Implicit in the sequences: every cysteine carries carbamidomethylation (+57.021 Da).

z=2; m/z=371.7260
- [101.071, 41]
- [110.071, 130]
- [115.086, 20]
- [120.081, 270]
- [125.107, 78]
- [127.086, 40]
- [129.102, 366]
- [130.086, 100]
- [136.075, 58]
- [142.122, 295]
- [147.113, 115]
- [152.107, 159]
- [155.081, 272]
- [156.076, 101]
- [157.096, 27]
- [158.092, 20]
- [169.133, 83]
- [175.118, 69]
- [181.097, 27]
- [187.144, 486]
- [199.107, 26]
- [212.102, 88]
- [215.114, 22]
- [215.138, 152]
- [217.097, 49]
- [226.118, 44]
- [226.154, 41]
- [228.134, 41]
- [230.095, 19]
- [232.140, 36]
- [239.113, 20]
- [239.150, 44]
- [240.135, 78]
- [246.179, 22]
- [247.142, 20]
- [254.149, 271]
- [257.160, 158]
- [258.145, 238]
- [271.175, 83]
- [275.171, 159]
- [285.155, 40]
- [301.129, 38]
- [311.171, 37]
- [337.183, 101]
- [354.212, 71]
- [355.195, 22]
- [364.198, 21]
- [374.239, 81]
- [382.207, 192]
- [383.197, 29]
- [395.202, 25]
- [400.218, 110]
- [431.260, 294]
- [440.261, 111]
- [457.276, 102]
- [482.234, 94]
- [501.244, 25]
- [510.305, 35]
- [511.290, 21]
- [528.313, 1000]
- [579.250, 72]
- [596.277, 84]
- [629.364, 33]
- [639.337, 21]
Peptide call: LTPGVQK (confidence 0.99)
PTMs: none; Formula: C33H59N9O10; Calculated mass: 741.4385 Da; Mass error: -1.4 ppm; Observed mass: 741.437 Da; Residues whose order the peaks leave open: none
Ion assignments: {"528.313": "y5", "187.144": "a2", "129.102": "y1-18", "431.260": "y4", "254.149": "internal PGV", "258.145": "y2-17", "382.207": "internal PGVQ", "275.171": "y2", "257.160": "y2-18", "215.138": "b2", "147.113": "y1", "130.086": "y1-17", "374.239": "y3", "101.071": "Q immonium", "285.155": "internal GVQ", "629.364": "y6", "355.195": "internal TPGV", "511.290": "y5-17"}

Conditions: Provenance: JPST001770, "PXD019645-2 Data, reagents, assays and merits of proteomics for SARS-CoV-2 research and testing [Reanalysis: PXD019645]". Enzymatic digestion was performed using trypsin. Recorded on Orbitrap Fusion Lumos.